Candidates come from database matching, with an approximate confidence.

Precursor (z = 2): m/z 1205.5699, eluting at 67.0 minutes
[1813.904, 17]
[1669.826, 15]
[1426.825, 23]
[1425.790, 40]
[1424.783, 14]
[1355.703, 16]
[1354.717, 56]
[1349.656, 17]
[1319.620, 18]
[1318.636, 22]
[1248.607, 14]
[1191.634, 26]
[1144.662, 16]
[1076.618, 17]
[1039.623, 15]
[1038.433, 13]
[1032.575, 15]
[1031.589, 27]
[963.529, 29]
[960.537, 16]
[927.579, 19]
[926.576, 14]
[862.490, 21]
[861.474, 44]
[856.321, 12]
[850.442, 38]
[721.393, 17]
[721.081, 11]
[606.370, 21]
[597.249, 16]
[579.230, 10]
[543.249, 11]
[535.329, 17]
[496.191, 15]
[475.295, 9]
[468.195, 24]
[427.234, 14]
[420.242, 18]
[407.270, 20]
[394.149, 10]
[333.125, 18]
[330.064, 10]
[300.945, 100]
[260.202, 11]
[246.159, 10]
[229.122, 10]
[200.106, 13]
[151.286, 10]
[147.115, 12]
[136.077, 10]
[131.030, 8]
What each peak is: y(1)+ 147.12, y(2)+ 260.20, y(3)+ 407.27, y(4)+ 535.33, y(5)+ 606.37, y(6)+ 721.39, y(7)+ 850.44, y(8)+ 963.53, y(9)+ 1076.62, y(10)+ 1191.63, y(11)+ 1354.72, y(14)+ 1669.83, y(16)+ 1813.90, b(4)+ 333.13, b(5)+ 496.19, b(6)+ 597.25, b(9)+ 856.32, b(6)-H2O+ 579.23, b(11)-H2O+ 1038.43, a(5)+ 468.20, Y immonium 136.08
Top candidate: SGMGYTGSDSIYDLIEN(+0.98)AQFIK (prob. 99%)
Modified residues: deamidation on N17
Elemental formula: C106H160N24O38S
Calculated monoisotopic mass: 2409.1046 Da
Mass error: +8.6 ppm
Matched intensity: 41%
Bond coverage: 16 of 21
Protein: Inosine-5'-monophosphate dehydrogenase (guaB, A0A1D2KFH5)
Position in protein: 443-464
Observed mass: 2409.125 Da
Stretches of unproven order: S1-G4, G7-S8, S10-I11

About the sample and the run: For digestion, trypsin was used. Peptides were fragmented with HCD and the spectra were recorded on Q Exactive HF-X.